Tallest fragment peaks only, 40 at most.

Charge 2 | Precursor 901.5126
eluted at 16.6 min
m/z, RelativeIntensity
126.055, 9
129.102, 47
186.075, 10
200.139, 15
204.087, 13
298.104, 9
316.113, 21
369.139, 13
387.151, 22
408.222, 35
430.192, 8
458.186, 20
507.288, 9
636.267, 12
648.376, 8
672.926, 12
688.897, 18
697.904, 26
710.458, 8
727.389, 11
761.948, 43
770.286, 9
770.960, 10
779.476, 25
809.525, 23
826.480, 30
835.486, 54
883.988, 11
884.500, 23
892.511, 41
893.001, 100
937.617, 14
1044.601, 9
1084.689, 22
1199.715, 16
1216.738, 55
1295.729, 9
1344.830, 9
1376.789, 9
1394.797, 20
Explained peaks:
ion	m/z
prec-NH3++	893.00
y10	1216.74
b15++	835.49
b14++	761.95
prec-H2O++	892.51
y3	408.22
b15-H2O++	826.48
b13++	697.90
y14++	779.48
b4	387.15
b3	316.11
b5	458.19
b13	1394.80
b13-H2O++	688.90
y10-NH3	1199.72
internal AK	200.14
b4-H2O	369.14
y11++	672.93
y14-NH3++	770.96
y4	507.29
b13-H2O	1376.79
b12	1295.73
y11	1344.83
b3-H2O	298.10
b12++	648.38
internal PKKVEK	710.46
a5	430.19
Best candidate: EDAAAKPKKVEKVKFN, probability 99%
Elemental formula: C81H136N22O24; Calculated monoisotopic mass: 1801.0098 Da; Share of listed intensity explained: 75%; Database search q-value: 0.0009; Protein match: Histone H1-III-like (LOC113468330, A0A3Q0IXJ2); Measured neutral mass: 1801.011 Da; Order not fixed by the main ion series: E1-D2, P7-K12

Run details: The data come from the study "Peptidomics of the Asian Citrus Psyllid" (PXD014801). Species: Diaphorina citri. The peptides went into the measurement without being digested by a protease. The measurements were made on Orbitrap Fusion Lumos.